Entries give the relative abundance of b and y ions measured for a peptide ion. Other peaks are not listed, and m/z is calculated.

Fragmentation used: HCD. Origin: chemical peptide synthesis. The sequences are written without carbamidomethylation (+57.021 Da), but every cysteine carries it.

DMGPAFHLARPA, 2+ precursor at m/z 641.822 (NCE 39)
187.1077 [100] y2+
247.0747 [13] b2+
304.0962 [8] b3+
332.6981 [29] y6++
343.2088 [15] y3+
401.1489 [3] b4+
406.2323 [12] y7++
414.2459 [52] y4+
441.7509 [4] y8++
490.2773 [18] y9++
518.7880 [8] y10++
527.3300 [54] y5+
664.3889 [59] y6+
811.4573 [39] y7+
882.4944 [24] y8+
979.5472 [16] y9+
1036.5687 [21] y10+

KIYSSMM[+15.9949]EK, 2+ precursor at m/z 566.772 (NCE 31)
147.1128 [32] y1+
242.1863 [8] b2+
276.1554 [6] y2+
423.1908 [6] y3+
641.2633 [6] y5+
728.2953 [27] y6+
857.3896 [5] b7+
891.3586 [100] y7+
986.4322 [7] b8+
1004.4427 [36] y8+

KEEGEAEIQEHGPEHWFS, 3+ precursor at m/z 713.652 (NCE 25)
106.0499 [3] y1+
253.1183 [10] y2+
258.1448 [3] b2+
387.1874 [6] b3+
439.1976 [7] y3+
498.7198 [5] y8++
576.2565 [3] y4+
640.7913 [9] b11++
669.3021 [19] b12++
683.8124 [4] y11++
773.3312 [9] b7+
782.3497 [18] b14++
783.8522 [5] y13++
802.3519 [4] y6+
850.8792 [100] b15++
859.3734 [12] y7+
876.8843 [9] y15++
886.4153 [6] b8+
941.4056 [15] y16++
943.9188 [14] b16++
1005.9269 [23] y17++
1143.5165 [6] b10+

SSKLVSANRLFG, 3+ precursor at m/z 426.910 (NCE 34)
175.0713 [12] b2+
223.1077 [28] y2+
301.6790 [3] b6++
303.1663 [26] b3+
416.2504 [74] b4+
472.2696 [49] b9++
492.2929 [17] y4+
515.3188 [45] b5+
528.8116 [3] b10++
602.3458 [11] b11++
602.3508 [11] b6+
606.3358 [100] y5+
677.3729 [57] y6+
764.4050 [65] y7+
863.4734 [15] y8+
943.5320 [2] b9+
976.5574 [10] y9+

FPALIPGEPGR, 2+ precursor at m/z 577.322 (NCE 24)
175.1190 [1] y1+
245.1284 [6] b2+
306.6586 [1] y6++
316.1656 [8] b3+
329.1932 [5] y3+
363.2007 [1] y7++
429.2496 [20] b4+
458.2358 [1] y4+
503.7876 [14] y10++
515.2573 [2] y5+
542.3337 [34] b5+
612.3100 [100] y6+
639.3865 [1] b6+
696.4079 [1] b7+
725.3940 [17] y7+
825.4505 [2] b8+
838.4781 [7] y8+
909.5153 [11] y9+
1006.5680 [1] y10+

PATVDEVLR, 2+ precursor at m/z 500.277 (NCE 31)
169.0972 [66] b2+
175.1190 [13] y1+
270.1448 [28] b3+
288.2030 [4] y2+
365.7083 [1] y6++
369.2133 [4] b4+
387.2714 [8] y3+
416.2322 [1] y7++
451.7507 [1] y8++
484.2402 [5] b5+
516.3140 [21] y4+
613.2828 [1] b6+
631.3409 [49] y5+
712.3512 [1] b7+
730.4094 [33] y6+
831.4570 [100] y7+
902.4942 [57] y8+

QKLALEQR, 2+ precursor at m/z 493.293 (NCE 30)
175.1190 [9] y1+
257.1608 [4] b2+
303.1775 [12] y2+
370.2449 [6] b3+
429.2638 [6] y7++
432.2201 [27] y3+
441.2820 [1] b4+
545.3042 [41] y4+
616.3413 [76] y5+
729.4254 [100] y6+

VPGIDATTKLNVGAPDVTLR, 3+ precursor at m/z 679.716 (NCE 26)
175.1190 [4] y1+
197.1284 [12] b2+
254.1499 [10] b3+
350.7030 [32] y6++
367.2340 [14] b4+
386.2216 [2] y7++
482.2609 [3] b5+
488.3191 [13] y4+
498.7899 [3] b10++
553.2980 [3] b6+
555.8113 [19] b11++
605.3455 [22] b12++
654.3457 [3] b7+
669.3748 [28] b14++
692.4014 [8] y13++
700.3988 [87] y6+
742.9252 [16] y14++
755.3934 [10] b8+
771.4359 [18] y7+
775.4147 [3] b16++
778.4437 [23] y15++
828.4574 [100] y8+
835.9572 [73] y16++
875.4727 [4] b18++
883.4883 [8] b9+
892.4993 [15] y17++
921.0100 [83] y18++
927.5258 [19] y9+
969.5364 [19] y19++
1041.5687 [21] y10+
1154.6528 [9] y11+

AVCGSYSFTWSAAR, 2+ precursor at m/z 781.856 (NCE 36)
171.1128 [17] b2+
175.1190 [31] y1+
246.1561 [9] y2+
317.1932 [10] y3+
331.1435 [11] b3+
404.2252 [31] y4+
590.3045 [32] y5+
691.3522 [46] y6+
838.4206 [50] y7+
925.4526 [100] y8+
1088.5160 [55] y9+
1175.5480 [32] y10+
1232.5695 [77] y11+
1392.6001 [30] y12+

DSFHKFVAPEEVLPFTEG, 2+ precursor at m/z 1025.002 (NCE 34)
203.0663 [1] b2+
205.0819 [5] y2+
306.1296 [36] y3+
350.1347 [1] b3+
453.1980 [8] y4+
487.1936 [26] b4+
515.2612 [2] b9++
550.2507 [100] y5+
579.7825 [5] b10++
615.2885 [25] b5+
644.3038 [33] b11++
663.3348 [15] y6+
693.8381 [22] b12++
750.3801 [5] b13++
762.3569 [24] b6+
798.9065 [1] b14++
861.4254 [27] b7+
932.4625 [38] b8+
1029.5153 [2] b9+
1117.5411 [1] y10+
1158.5579 [2] b10+
1188.5782 [1] y11+
1287.6005 [5] b11+
1386.6688 [6] b12+
1499.7529 [7] b13+

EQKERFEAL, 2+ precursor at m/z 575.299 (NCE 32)
132.1019 [37] y1+
203.1390 [33] y2+
258.1085 [13] b2+
446.7480 [16] y7++
474.2327 [6] b7++
509.7513 [20] b8++
510.7773 [7] y8++
635.3511 [30] y5+
671.3471 [4] b5+
764.3937 [62] y6+
818.4155 [5] b6+
892.4887 [100] y7+
947.4581 [19] b7+
1018.4952 [13] b8+

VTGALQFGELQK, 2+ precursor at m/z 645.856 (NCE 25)
147.1128 [21] y1+
201.1234 [66] b2+
258.1448 [22] b3+
275.1714 [14] y2+
329.1819 [46] b4+
388.2554 [18] y3+
425.2269 [4] y7++
442.2660 [32] b5+
481.7689 [12] y8++
517.2980 [10] y4+
545.7982 [19] y10++
570.3246 [20] b6+
574.3195 [60] y5+
596.3220 [62] y11++
717.3930 [11] b7+
721.3879 [89] y6+
774.4145 [3] b8+
849.4465 [84] y7+
903.4570 [6] b9+
962.5306 [69] y8+
1016.5411 [6] b10+
1033.5676 [13] y9+
1090.5891 [100] y10+
1144.5997 [6] b11+
1191.6368 [13] y11+